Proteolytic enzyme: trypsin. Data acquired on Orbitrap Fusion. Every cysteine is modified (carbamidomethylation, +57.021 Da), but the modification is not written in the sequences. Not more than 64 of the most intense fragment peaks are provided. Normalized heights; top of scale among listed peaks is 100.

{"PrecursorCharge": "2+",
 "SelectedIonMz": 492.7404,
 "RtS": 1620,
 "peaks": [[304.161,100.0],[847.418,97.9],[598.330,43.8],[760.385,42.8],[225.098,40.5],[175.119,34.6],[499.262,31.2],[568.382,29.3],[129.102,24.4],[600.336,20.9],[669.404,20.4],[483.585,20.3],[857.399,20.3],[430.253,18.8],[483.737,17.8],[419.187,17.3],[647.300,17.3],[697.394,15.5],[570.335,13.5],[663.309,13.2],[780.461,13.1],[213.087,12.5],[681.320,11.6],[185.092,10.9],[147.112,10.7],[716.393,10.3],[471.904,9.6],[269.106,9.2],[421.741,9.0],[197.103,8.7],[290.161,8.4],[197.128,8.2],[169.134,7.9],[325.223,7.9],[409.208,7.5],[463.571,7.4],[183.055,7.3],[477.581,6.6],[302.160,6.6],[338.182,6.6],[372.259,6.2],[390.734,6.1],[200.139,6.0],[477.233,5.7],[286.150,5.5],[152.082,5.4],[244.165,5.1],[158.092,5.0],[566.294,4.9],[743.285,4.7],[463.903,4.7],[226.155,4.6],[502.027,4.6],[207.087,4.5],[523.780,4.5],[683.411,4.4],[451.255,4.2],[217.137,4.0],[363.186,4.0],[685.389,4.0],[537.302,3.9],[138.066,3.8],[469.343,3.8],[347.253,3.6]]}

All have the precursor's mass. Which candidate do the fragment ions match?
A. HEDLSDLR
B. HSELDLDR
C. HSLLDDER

HSLLDDER, option C.

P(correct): 0.99
Fragment assignments: y1 +R = 175.119 | y2 +E = 304.161 | y3 +D = 419.187 | y5 +LD = 647.300 | y6 +L = 760.385 | y7 +S = 847.418 | b2 +HS = 225.098 | b3 +L = 338.182 | b5 +LD = 566.294 | b6 +D = 681.320 | y1-17 = 158.092 | y2-18 = 286.150 | b2-18 = 207.087 | b6-18 = 663.309 | a2 = 197.103 | parent-18^2+ = 483.737